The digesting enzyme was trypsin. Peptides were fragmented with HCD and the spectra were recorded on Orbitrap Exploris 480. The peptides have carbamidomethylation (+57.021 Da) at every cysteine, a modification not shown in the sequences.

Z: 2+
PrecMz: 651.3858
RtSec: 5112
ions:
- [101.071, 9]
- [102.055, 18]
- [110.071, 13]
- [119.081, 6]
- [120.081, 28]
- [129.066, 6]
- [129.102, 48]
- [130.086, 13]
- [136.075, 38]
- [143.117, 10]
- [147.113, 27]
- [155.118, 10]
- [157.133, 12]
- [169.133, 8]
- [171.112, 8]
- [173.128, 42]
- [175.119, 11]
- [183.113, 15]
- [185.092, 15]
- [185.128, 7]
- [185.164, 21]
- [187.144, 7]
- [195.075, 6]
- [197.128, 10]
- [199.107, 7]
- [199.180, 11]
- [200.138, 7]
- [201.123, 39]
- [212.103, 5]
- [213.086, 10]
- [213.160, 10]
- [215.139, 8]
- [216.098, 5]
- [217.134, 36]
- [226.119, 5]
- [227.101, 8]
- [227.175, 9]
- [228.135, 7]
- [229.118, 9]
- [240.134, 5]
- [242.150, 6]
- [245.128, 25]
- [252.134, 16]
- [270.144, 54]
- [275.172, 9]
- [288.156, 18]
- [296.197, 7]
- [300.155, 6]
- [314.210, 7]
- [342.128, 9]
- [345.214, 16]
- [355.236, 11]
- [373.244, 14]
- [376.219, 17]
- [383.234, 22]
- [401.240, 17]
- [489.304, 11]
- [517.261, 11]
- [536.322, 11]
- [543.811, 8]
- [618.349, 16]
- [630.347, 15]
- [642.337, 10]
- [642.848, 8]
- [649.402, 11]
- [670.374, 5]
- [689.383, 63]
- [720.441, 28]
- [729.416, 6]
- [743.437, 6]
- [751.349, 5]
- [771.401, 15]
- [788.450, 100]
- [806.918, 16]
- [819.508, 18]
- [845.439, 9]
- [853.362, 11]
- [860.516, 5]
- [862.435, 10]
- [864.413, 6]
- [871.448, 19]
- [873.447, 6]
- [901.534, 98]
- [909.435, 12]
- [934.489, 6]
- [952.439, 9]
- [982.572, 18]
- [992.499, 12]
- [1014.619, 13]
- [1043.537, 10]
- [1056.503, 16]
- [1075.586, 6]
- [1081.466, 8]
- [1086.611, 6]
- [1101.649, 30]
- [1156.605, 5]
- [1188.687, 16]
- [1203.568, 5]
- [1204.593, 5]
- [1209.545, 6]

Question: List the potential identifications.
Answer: LSSIIVAELTGAK - 0.99

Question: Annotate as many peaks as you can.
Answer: 788.450 -> y8 | 901.534 -> y9 | 689.383 -> y7 | 270.144 -> b3-H2O | 129.102 -> y1-H2O | 173.128 -> a2 | 201.123 -> b2 | 1101.649 -> y11 | 147.113 -> y1 | 185.164 -> internal-IV-CO | 288.156 -> b3 | 102.055 -> immonium E | 401.240 -> b4 | 376.219 -> y4 | 1188.687 -> y12 | 618.349 -> y6 | 183.113 -> b2-H2O | 373.244 -> a4 | 1014.619 -> y10 | 130.086 -> y1-NH3 | 489.304 -> y5 | 199.180 -> internal-II-CO | 197.128 -> internal-LT-H2O | 143.117 -> internal-VA-CO | 213.160 -> internal-IV | 227.175 -> internal-II | 101.071 -> internal-GA-CO | 275.172 -> y3 | 215.139 -> internal-LT | 171.112 -> internal-VA | 200.138 -> y2-H2O | 314.210 -> internal-SII | 296.197 -> internal-SII-H2O | 187.144 -> internal-LT-CO | 300.155 -> internal-VAE | 129.066 -> internal-GA
Likely co-fragmented peptide: DPEASDNDKYVALTFLR (3+, m/z 651.99): 175.119 -> y1 | 213.086 -> b2 | 342.128 -> b3 | 536.322 -> y4 | 649.402 -> y5 | 720.441 -> y6 | 819.508 -> y7 | 982.572 -> y8